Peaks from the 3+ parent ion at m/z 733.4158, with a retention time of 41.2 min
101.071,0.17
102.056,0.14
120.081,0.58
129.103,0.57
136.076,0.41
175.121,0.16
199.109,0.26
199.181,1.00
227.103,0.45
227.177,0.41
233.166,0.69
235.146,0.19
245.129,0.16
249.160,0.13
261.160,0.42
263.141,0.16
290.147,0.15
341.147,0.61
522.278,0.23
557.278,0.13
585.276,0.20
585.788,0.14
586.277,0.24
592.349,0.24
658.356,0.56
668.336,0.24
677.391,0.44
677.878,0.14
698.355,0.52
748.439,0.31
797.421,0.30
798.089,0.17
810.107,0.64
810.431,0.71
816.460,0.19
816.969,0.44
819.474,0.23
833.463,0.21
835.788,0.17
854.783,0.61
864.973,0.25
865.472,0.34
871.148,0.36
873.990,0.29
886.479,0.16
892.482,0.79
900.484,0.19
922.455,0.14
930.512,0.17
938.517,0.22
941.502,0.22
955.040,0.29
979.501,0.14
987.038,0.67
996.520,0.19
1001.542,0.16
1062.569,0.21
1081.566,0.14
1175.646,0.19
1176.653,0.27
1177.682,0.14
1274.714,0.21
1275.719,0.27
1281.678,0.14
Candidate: ILPENPFIVLDQAGVGKLM[Oxidation]K
How sure: 90%
Lower-ranked matches: nothing close
Elemental formula: C101H168N24O28S
Calculated monoisotopic mass: 2197.2181 Da
Share of listed intensity explained: 35%
Bond coverage: 8 of 19
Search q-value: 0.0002
Protein: Pyruvate, phosphate dikinase (SAMN02745219_00017, A0A1M6A5N3)
Residues: 800-819
Stretches of unproven order: P3-N5, P6-I8, D11-Q12, G14-V15, G16-K20
Annotated peaks:
* 199.181 = a2
* 341.147 = PEN internal
* 120.081 = immonium F
* 129.103 = y1-H2O
* 698.355 = PENPFI internal
* 227.177 = b2
* 865.472 = y16-NH3 2+ isotope
* 748.439 = y7
* 1176.653 = y11 isotope
* 1275.719 = y12 isotope
* 864.973 = y16-NH3 2+
* 592.349 = y5
* 819.474 = y8
* 1274.714 = y12
* 1062.569 = y10
* 816.460 = y15 2+
* 1175.646 = y11
* 101.071 = immonium Q
* 930.512 = y9-NH3
* 102.056 = immonium E

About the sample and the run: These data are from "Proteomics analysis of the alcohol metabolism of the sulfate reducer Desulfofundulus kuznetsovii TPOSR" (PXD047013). Derived from Desulfofundulus sp. TPOSR. Recorded for this sample: strain: TPOSR (DSM 110707); genome: GCF_011393055.1; material: cells; treatment: lactate (20 mM) as electron donor; time: mid-exponential phase. The enzyme used for digestion was trypsin. Spectra from Orbitrap Exploris 480, fragmentation method HCD.